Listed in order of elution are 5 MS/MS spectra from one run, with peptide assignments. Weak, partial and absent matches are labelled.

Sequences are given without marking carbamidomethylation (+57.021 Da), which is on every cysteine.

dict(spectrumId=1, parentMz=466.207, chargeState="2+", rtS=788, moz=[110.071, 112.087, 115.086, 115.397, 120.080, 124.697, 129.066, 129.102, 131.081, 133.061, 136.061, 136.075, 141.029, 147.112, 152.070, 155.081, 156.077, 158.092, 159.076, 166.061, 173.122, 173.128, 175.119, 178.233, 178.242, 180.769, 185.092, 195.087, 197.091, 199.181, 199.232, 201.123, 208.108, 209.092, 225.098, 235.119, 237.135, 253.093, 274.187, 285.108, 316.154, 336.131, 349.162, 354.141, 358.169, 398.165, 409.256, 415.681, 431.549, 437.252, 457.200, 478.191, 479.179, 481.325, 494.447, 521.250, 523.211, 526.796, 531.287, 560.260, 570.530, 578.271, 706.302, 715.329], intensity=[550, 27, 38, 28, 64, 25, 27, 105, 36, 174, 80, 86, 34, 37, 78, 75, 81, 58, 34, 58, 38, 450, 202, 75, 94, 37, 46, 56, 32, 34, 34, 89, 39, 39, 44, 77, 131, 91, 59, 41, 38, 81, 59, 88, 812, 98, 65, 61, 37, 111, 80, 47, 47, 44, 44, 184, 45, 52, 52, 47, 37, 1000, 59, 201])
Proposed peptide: TDHGSCVR
Confidence: very strong, 99%
Other contenders: none
Fragment matches: imm(H) (110.07), imm(R-NH3) (112.09), y1-NH3 (158.09), y1 (175.12), int. HG (195.09), int. DH-CO (225.10), int. DH (253.09), y2 (274.19), b3-H2O (336.13), y6-H2O^2 (349.16), b3 (354.14), y6^2 (358.17), y7^2 (415.68), prec-H2O^2 (457.20), y4 (521.25), y5-H2O (560.26), y5 (578.27), y6 (715.33)

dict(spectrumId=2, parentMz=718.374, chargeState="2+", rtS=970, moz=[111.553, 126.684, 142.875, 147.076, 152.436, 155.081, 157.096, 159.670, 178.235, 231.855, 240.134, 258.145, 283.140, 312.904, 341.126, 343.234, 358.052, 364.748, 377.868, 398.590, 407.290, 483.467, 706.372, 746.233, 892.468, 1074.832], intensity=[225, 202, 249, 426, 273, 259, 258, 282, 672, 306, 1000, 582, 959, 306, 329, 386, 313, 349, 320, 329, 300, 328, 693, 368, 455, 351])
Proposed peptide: EKINEDMRLMR via the M+1 peak
Confidence: weak, 45%
Other contenders: anything else, weak, 55%
Fragment matches: b2-H2O (240.13), b2 (258.15), a3 (343.23), y5 (706.37)

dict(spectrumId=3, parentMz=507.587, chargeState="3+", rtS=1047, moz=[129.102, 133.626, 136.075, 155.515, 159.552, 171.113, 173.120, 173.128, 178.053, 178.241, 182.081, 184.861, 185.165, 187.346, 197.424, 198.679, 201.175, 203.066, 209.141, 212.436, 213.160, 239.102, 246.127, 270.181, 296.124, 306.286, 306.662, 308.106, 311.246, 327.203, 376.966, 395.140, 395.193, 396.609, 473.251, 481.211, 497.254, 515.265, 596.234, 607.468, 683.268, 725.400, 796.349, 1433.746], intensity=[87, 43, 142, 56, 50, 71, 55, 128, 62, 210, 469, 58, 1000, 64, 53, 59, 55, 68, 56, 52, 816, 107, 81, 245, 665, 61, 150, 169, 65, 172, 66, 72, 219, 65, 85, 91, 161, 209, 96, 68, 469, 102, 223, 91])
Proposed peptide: [Acetyl]-CLKAPILSDSSCK
Confidence: moderate, 75%
Other contenders: anything else, very weak, 25%
Fragment matches: y1-H2O (129.10), b5^2 (306.66), y4 (481.21), b4-H2O (497.25), b4 (515.27), y5 (596.23), y6 (683.27), b6 (725.40), y7 (796.35)

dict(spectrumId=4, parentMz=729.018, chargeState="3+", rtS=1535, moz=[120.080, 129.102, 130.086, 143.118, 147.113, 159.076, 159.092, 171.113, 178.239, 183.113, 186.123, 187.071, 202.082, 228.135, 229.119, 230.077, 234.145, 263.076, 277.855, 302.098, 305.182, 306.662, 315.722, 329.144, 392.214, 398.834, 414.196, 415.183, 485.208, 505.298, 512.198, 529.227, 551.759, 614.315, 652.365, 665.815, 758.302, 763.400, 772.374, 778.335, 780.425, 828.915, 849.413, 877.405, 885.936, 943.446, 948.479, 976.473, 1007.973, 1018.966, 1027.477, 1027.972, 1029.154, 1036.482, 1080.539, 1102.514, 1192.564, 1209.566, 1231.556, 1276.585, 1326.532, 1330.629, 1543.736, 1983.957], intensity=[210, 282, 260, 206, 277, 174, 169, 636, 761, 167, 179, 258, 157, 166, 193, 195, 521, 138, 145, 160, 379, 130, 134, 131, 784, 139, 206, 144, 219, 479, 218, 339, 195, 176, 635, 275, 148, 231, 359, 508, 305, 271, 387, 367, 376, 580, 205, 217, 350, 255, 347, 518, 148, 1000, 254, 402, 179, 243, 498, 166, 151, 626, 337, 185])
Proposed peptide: LGEDNINVVEGNEQFISASK, carrying a sodium ion in place of a proton (+21.982 Da) at an undetermined site
Confidence: strong, 90%
Other contenders: none
Fragment matches: imm(F) (120.08), y1-H2O (129.10), y1-NH3 (130.09), a2 (143.12), y1 (147.11), int. SA (159.08), b2 (171.11), int. GE (187.07), int. DN-CO (202.08), int. NI (228.14), int. VE (229.12), int. DN (230.08), y2 (234.15), int. GED (302.10), y3 (305.18), y4 (392.21), b4 (415.18), y5 (505.30), b5-NH3 (512.20), b5 (529.23), y10^2 (551.76), y6 (652.37), y12^2 (665.82), y7-NH3 (763.40), y14^2 (772.37), y7 (780.43), y15^2 (828.92), y16^2 (885.94), y17^2 (943.45), y18^2 (1007.97), y9-H2O (1027.48), y19-NH3^2 (1027.97), y19^2 (1036.48), y10 (1102.51), y11 (1231.56), y12 (1330.63), y14 (1543.74)

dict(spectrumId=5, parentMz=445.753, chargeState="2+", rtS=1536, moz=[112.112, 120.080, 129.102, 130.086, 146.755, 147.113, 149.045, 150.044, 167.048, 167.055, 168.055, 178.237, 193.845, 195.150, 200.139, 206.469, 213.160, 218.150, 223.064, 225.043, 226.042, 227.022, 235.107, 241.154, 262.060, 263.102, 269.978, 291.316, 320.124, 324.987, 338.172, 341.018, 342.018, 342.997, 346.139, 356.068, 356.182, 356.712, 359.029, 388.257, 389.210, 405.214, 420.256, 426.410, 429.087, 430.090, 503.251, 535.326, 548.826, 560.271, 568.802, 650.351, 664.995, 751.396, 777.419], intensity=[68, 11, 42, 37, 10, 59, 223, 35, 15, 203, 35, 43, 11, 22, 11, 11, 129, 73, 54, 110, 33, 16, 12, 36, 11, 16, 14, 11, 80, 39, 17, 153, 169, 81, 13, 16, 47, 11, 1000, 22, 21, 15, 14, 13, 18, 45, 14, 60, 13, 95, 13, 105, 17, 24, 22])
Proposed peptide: [Delta:H(2)C(2)]-ITDFGLAK
Confidence: strong, 90%
Other contenders: none
Fragment matches: a1 (112.11), imm(F) (120.08), y1-H2O (129.10), y1-NH3 (130.09), y1 (147.11), y2-H2O (200.14), a2 (213.16), y2 (218.15), b2 (241.15), int. DFG (320.12), b3-H2O (338.17), b3 (356.18), y4 (388.26), b4 (503.25), y5 (535.33), b5 (560.27), y6 (650.35), y7 (751.40)

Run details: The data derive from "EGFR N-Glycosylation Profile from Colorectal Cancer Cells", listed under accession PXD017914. Taxonomy: Homo sapiens. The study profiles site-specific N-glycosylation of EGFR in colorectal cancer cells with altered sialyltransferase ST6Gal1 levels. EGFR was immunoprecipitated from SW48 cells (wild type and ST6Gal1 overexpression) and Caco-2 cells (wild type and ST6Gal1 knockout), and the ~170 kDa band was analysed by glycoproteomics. EGFR immunoprecipitation, SDS-PAGE, excision of ~170 kDa band, reduction/alkylation, in-gel trypsin digestion; C18 nano-LC on Orbitrap Fusion Lumos, DDA top-10 HCD with HexNAc oxonium ion (m/z 204.087) product-ion-triggered HCD/CID scans. Sample conditions: material: EGFR immunoprecipitate from colorectal cancer cells (in-gel digest); extract: EGFR immunoprecipitation, ~170 kDa gel band. The proteins had been digested by trypsin. Spectra were acquired by HCD fragmentation.